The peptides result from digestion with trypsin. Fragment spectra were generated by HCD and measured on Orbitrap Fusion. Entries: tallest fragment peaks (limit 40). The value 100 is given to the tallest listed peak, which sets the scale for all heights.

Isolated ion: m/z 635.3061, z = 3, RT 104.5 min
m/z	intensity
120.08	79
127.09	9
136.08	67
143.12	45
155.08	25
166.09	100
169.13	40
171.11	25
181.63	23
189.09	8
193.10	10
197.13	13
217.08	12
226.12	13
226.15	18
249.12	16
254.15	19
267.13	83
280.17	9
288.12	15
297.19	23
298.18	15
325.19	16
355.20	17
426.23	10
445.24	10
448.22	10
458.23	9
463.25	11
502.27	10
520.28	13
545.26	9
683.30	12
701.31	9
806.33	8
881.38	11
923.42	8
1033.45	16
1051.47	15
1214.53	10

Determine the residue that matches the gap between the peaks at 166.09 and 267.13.
The gap amounts to 101.04; the matching residue is threonine (T) at residue mass 101.05.

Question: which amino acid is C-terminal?
Phenylalanine, i.e. F.

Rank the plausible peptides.
AVSEASSSFGAGYVAGPVTF
Estimated confidence: confident, 99%

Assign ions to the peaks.
* 120.08 = imm(F)
* 127.09 = GP-CO internal
* 136.08 = imm(Y)
* 143.12 = a2
* 155.08 = GP internal
* 166.09 = y1
* 169.13 = PV-CO internal
* 171.11 = b2
* 189.09 = SE-CO internal
* 197.13 = PV internal
* 217.08 = SE internal
* 226.12 = AGP internal
* 249.12 = y2-H2O
* 254.15 = GPV internal
* 267.13 = y2
* 280.17 = PVT-H2O internal
* 288.12 = SEA internal
* 298.18 = PVT internal
* 325.19 = VAGP internal
* 355.20 = GPVT internal
* 445.24 = y4-H2O
* 458.23 = b5
* 463.25 = y4
* 502.27 = y5-H2O
* 520.28 = y5
* 545.26 = b6
* 701.31 = b8-H2O
* 923.42 = b10
* 1033.45 = b12-H2O
* 1051.47 = b12
* 1214.53 = b13

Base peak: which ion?
m/z 166.09 represents y1, namely the last residue (F), charge 1+.

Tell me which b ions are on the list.
b2, b5, b6, b10, b12 and b13.